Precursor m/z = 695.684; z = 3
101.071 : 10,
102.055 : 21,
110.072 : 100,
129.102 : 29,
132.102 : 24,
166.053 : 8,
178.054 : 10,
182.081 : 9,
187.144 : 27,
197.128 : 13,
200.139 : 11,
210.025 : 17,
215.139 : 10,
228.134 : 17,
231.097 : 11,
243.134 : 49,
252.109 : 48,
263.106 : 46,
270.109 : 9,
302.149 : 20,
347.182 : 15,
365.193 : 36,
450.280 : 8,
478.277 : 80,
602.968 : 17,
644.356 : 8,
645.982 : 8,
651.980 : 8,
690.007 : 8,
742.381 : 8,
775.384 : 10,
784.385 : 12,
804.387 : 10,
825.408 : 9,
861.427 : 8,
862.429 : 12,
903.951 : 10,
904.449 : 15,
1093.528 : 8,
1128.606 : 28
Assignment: HNILPSQSTDLHHSVGTEL (90%)
Elemental formula: C89H141N27O31
Monoisotopic mass: 2084.0287 Da
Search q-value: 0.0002
Protein match: DNA-dependent protein kinase catalytic subunit (PRKDC, P78527)
Protein positions: 1465-1483
Organism: Homo sapiens
Order taken from the database: H1-N2, P5-D10, L11-S14, V15-G16, T17-E18
Annotated peaks: imm. Q (101.071), imm. E (102.055), imm. H (110.072), y1 (132.102), NI-CO internal (200.139), NI internal (228.134), TE internal (231.097), y2-H2O (243.134), b2 (252.109), b3-H2O (347.182), b3 (365.193), a4 (450.280), b4 (478.277), b6-H2O (644.356), parent-NH3(3+) (690.007), b14-H2O(2+) (775.384), b14(2+) (784.385), y15(2+) (804.387), b15-NH3(2+) (825.408), y8-H2O (861.427), b16(2+) (862.429), b17-H2O(2+) (903.951), b17-NH3(2+) (904.449), b10 (1093.528)

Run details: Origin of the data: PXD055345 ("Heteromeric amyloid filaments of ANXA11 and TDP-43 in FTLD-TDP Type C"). The sample is from Homo sapiens. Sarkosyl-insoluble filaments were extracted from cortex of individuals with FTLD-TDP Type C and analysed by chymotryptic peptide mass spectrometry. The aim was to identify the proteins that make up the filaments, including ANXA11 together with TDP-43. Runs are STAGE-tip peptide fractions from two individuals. The sample: material: prefrontal cortex, sarkosyl-insoluble filament extract; clinical group: FTLD-TDP type C; extract: sarkosyl-insoluble, chymotrypsin digest; fraction: 3. The sample was digested using chymotrypsin. Mass spectrometer: Q Exactive Plus. Fragmentation method: HCD.